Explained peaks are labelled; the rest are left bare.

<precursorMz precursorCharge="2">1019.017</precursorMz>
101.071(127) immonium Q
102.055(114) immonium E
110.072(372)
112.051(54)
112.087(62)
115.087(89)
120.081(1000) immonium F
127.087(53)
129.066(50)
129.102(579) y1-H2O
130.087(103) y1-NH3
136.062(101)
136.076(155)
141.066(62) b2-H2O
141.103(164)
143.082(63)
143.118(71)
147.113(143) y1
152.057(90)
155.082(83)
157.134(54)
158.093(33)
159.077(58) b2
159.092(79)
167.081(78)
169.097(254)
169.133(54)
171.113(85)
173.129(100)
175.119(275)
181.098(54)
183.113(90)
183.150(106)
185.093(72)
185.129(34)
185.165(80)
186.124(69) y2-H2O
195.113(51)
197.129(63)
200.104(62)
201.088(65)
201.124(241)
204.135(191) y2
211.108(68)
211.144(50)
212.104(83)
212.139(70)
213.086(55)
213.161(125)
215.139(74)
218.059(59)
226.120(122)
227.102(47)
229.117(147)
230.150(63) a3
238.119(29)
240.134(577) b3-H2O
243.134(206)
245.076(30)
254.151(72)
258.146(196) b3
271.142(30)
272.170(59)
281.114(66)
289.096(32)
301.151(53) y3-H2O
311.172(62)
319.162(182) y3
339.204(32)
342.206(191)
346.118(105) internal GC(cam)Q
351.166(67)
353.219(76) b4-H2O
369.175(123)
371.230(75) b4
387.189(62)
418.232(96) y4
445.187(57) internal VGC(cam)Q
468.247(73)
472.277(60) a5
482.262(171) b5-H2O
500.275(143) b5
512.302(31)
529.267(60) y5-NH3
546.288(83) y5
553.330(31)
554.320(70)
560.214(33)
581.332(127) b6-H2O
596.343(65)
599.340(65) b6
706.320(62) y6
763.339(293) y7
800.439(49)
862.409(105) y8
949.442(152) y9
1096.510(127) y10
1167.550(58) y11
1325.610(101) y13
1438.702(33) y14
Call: GTVLEVLGTAFSVGC(cam)QVDGK
Estimated confidence: 99%
Other possibilities: nothing close
Cleavages seen: 17 of 19
Observed mass: 2036.019 Da
Order taken from the database: G1-T2, G8-T9

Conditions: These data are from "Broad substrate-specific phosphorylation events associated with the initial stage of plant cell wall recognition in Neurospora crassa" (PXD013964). Taxonomy: Neurospora crassa. Proteins were subjected to digestion with trypsin. The instrument used was Q Exactive.